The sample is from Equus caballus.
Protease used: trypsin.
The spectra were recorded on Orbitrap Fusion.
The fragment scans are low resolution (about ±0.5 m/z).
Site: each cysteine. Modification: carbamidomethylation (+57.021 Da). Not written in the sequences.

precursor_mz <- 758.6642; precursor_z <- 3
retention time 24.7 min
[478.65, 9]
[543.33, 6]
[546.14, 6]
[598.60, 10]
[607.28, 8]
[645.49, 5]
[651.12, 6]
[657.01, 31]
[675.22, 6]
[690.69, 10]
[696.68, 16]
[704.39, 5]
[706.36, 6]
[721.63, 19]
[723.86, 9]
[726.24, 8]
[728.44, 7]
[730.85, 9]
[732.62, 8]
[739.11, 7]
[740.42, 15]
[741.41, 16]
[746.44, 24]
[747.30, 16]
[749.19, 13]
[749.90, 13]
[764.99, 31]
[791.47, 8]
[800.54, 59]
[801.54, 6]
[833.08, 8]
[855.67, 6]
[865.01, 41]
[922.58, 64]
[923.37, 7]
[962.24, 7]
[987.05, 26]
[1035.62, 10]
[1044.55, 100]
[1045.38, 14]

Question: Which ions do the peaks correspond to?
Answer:
478.65 y8++
543.33 y9++
607.28 y10++
657.01 y11++
721.63 y12++
764.99 y13++
800.54 y14++
865.01 y15++
922.58 y16++
987.05 y17++
1044.55 y18++
696.68 y18+++
546.14 b5+
675.22 b6+
746.44 b7+
962.24 b9+
740.42 y6-H2O+
741.41 y6-NH3+
791.47 y14-H2O++
1035.62 y18-H2O++
749.90 b14-H2O++

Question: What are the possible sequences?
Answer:
  GEDEDEASEVQETPDHAIFR: 0.99

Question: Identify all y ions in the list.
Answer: y8, y9, y10, y11, y12, y13, y14, y15, y16, y17 and y18.

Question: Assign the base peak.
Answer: The peak at m/z 1044.55 is assigned to y18++, which represents the last 18 residues (DEDEASEVQETPDHAIFR), charge 2+.

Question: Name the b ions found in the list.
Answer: b5, b6, b7 and b9.

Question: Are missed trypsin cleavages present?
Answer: No missed cleavages.